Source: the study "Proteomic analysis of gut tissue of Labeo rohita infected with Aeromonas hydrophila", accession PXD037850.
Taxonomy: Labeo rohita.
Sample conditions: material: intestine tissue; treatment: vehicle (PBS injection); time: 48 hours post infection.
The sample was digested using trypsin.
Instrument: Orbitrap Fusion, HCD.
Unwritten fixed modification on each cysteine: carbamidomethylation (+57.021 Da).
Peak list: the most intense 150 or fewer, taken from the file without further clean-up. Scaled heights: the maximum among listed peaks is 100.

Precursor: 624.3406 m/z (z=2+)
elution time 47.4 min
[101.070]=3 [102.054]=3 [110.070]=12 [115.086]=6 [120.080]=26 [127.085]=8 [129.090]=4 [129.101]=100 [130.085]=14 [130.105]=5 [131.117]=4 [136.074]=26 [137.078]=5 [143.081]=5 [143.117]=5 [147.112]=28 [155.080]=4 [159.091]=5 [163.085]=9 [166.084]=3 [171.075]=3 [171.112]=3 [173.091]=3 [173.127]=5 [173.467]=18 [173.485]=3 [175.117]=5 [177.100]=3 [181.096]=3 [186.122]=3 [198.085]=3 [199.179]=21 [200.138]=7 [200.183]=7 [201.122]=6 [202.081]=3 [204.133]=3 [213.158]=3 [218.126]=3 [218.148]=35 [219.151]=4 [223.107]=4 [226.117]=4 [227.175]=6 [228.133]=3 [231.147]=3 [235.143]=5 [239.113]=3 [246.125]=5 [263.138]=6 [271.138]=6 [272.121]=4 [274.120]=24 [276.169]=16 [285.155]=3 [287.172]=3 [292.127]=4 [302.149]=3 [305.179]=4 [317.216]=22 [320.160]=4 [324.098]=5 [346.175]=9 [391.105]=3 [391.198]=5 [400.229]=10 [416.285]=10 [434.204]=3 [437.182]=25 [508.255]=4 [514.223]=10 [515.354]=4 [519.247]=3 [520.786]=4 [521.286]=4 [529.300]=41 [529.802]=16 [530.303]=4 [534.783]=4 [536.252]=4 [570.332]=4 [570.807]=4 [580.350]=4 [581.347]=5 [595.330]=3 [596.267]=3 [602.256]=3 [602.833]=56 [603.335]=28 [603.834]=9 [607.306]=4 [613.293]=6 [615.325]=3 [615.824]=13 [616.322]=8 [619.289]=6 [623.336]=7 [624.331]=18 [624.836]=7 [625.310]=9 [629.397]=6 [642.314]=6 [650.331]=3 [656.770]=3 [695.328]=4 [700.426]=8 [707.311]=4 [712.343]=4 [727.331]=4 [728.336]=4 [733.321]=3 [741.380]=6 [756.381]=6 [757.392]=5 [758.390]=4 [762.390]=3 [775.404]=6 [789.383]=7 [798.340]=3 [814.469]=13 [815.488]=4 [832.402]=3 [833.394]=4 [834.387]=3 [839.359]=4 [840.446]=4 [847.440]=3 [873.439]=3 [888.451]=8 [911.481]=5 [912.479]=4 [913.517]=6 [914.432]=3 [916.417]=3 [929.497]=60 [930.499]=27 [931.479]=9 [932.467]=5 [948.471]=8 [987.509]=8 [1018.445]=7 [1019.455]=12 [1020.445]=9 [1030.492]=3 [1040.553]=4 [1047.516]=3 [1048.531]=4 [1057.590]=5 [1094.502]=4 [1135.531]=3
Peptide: [Carbamyl]-FKDNANVVVAK (90%)
Share of listed intensity explained: 42%; Residues whose order the peaks leave open: none
Peaks accounted for:
imm F	120.080
y1-H2O	129.101
y1-NH3	130.085
y1-H2O iso1	130.105
y1	147.112
a1	163.085
y2-H2O	200.138
y2-NH3	201.122
y2	218.148
y2 iso1	219.151
int(ANV)	285.155
b2-NH3	302.149
y3	317.216
y4	416.285
b3	434.204
y5	515.354
y10-NH3(2+)	520.786
y10-NH3(2+) iso1	521.286
y10(2+)	529.300
y10(2+) iso1	529.802
y10(2+) iso2	530.303
b5-NH3	602.256
p-H2O(2+)	615.325
p-NH3(2+)	615.824
p-NH3(2+) iso1	616.322
b5	619.289
y6	629.397
y7	700.426
b6	733.321
y8	814.469
b7	832.402
y9-H2O	911.481
y9-H2O iso1	912.479
b8-NH3	914.432
y9	929.497
y9 iso1	930.499
y10-NH3	1040.553
y10	1057.590